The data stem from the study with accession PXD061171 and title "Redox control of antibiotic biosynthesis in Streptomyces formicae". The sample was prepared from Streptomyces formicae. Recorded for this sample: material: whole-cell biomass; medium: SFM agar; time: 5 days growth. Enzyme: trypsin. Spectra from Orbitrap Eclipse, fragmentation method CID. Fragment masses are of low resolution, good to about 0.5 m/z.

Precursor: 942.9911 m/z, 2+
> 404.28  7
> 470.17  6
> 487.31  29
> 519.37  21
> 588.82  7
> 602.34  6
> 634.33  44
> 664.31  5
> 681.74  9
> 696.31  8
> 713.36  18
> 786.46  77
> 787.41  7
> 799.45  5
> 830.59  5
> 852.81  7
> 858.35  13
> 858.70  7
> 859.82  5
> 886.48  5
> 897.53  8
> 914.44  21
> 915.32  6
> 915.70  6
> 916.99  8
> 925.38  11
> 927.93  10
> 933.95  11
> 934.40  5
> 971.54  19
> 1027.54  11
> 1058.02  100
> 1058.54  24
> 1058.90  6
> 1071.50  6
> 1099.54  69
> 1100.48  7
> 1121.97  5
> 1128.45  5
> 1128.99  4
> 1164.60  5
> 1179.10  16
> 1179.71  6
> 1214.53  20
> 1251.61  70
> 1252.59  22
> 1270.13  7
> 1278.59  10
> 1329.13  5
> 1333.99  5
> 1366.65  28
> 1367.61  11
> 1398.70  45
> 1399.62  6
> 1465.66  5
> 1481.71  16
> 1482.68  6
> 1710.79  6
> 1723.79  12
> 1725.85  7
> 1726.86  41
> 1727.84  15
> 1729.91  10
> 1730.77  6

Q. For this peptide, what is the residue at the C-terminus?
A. Arginine, written R.

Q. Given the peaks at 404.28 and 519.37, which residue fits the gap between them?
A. For a gap of 115.09, the match is aspartate (D), with residue mass 115.03.

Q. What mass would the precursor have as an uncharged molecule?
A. 1883.968 Da, the result of (m/z minus 1.00728) times 2.

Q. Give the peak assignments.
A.
y4 487.31
y5 602.34
y7 786.46
y8 914.44
y9 1027.54
y10 1164.60
y11 1251.61
y12 1366.65
y13 1481.71
b1 404.28
b2 519.37
b3 634.33
b5 858.35
b6 971.54
b7 1099.54
b10 1398.70
b12++ 799.45
b13 1710.79
y4-NH3 470.17
y8-NH3 897.53
b8-NH3 1179.71
a7 1071.50
parent-H2O++ 933.95
y7 iso1 787.41
y8 iso1 915.32
b7 iso1 1100.48
y11 iso1 1252.59
y12 iso1 1367.61
b10 iso1 1399.62
y13 iso1 1482.68

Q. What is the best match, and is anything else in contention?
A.
1. (+304.21)-VDDSHLQPSDQALR | confident, 99%

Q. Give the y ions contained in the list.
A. y4, y5, y7, y8, y9, y10, y11, y12 and y13.

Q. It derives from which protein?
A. Inosine-5'-monophosphate dehydrogenase (KY5_7218, A0A291QL50), residues 220 to 233 (not unique: other genes encoding it, 1).